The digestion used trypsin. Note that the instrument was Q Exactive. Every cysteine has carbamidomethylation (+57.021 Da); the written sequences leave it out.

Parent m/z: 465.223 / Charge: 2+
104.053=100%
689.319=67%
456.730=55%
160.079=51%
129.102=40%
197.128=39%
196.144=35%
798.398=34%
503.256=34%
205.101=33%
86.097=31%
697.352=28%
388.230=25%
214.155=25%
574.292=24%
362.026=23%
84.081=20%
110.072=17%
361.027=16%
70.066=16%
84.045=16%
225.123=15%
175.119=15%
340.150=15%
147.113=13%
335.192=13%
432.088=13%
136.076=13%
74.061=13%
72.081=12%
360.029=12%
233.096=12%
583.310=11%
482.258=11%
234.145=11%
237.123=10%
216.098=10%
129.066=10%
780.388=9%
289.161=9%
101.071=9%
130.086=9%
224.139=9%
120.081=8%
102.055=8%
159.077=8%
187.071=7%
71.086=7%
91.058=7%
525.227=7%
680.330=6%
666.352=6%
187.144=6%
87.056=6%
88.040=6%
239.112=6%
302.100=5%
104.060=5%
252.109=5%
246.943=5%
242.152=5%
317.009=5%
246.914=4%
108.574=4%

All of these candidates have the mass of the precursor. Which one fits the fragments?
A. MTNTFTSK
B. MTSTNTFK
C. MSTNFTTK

A; MTNTFTSK.

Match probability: 99%
What each peak is:
74.061 → imm T
84.081 → imm K-NH3
87.056 → imm N
104.053 → imm M
120.081 → imm F
129.102 → y1-H2O
130.086 → y1-NH3
147.113 → y1
205.101 → a2
233.096 → b2
234.145 → y2
335.192 → y3
482.258 → y4
583.310 → y5
680.330 → y6-NH3
697.352 → y6
780.388 → y7-H2O
798.398 → y7
Likely also present: QIDADVNR, 2+, precursor 465.74. Ions: y1 175.119, b2 242.152, y2 289.161, y3 388.230, y4 503.256, y5 574.292, y6 689.319